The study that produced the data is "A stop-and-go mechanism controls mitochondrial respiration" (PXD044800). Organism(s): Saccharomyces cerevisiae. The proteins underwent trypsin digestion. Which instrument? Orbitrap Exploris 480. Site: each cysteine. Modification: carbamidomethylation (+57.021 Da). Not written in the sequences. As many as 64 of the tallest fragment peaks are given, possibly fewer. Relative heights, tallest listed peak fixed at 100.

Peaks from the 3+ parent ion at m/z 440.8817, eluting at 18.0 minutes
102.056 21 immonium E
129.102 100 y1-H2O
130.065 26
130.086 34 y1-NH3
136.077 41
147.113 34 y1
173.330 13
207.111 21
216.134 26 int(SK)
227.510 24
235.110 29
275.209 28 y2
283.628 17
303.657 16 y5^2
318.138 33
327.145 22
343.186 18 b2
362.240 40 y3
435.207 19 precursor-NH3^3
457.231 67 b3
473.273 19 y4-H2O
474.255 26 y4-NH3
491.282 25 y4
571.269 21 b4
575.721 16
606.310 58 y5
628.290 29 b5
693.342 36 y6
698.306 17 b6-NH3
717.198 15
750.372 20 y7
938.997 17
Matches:
#1 RWNNGSDESKK	confident, 99%
Formula: C54H85N19O20; Monoisotopic mass: 1319.6218 Da; Error: +1.1 ppm; Intensity explained: 70%; Bonds covered: 9 of 10; Protein's organism: Saccharomyces cerevisiae